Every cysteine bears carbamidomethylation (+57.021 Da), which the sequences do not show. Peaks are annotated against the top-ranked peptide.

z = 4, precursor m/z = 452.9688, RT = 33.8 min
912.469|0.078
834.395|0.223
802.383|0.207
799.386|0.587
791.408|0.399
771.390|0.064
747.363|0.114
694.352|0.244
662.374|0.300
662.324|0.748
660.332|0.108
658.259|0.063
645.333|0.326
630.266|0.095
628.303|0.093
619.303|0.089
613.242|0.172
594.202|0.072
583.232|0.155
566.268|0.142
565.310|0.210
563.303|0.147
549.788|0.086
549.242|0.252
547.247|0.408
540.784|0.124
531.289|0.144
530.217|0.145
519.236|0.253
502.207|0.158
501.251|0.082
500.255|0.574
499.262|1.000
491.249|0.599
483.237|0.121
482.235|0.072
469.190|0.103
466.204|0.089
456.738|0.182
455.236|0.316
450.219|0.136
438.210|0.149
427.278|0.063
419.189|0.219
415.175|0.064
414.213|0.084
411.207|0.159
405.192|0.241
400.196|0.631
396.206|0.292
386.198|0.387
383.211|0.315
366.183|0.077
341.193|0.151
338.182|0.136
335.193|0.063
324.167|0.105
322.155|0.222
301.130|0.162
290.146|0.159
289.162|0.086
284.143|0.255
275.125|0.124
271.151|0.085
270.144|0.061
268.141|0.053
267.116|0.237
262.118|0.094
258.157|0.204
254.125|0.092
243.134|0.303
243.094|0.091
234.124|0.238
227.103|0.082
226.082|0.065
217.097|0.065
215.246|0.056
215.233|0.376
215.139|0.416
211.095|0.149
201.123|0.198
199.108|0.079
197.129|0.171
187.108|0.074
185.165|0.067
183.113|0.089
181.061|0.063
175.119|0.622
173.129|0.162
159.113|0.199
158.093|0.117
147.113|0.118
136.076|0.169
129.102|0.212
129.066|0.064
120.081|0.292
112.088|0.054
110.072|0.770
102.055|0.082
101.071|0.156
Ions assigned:
m/z 175.119: y1
m/z 322.155: y2
m/z 469.190: y3
m/z 583.232: y4
m/z 271.151: b2
m/z 499.262: b4
m/z 662.324: b5
m/z 799.386: b6
m/z 400.196: b6²⁺
m/z 912.469: b7
m/z 456.738: b7²⁺
m/z 500.255: b8²⁺
m/z 549.788: b9²⁺
m/z 158.093: y1-NH3
m/z 258.157: y2-CH4SO
m/z 405.192: y3-CH4SO
m/z 519.236: y4-CH4SO
m/z 254.125: b2-NH3
m/z 482.235: b4-NH3
m/z 491.249: b8-H2O²⁺
m/z 540.784: b9-H2O²⁺
m/z 771.390: a6
m/z 338.182: internal-HIS
m/z 414.213: internal-YHI
m/z 101.071: immonium Q
m/z 110.072: immonium H
m/z 112.088: immonium R-NH3
m/z 136.076: immonium Y
Sequences that fit:
- NRLDYHISVQNM[Oxidation]M[Oxidation]R, 99%
Mods: oxidation on M12 and oxidation on M13
Chemical formula: C74H121N25O24S2
Mass error: +0.2 ppm
Matched intensity: 41%
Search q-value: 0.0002
Protein match: ATP synthase peripheral stalk subunit b, mitochondrial (ATP5PB, P24539)
Taxon: Homo sapiens
Precursor neutral mass: 1807.846 Da

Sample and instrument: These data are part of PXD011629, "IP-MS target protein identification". Sample conditions: material: SDS-PAGE gel band of immunoprecipitate; treatment: immunoprecipitation with monoclonal antibody; extract: antibody pull-down, in-gel digest. Digestion was done with trypsin. Method used for fragmentation: HCD.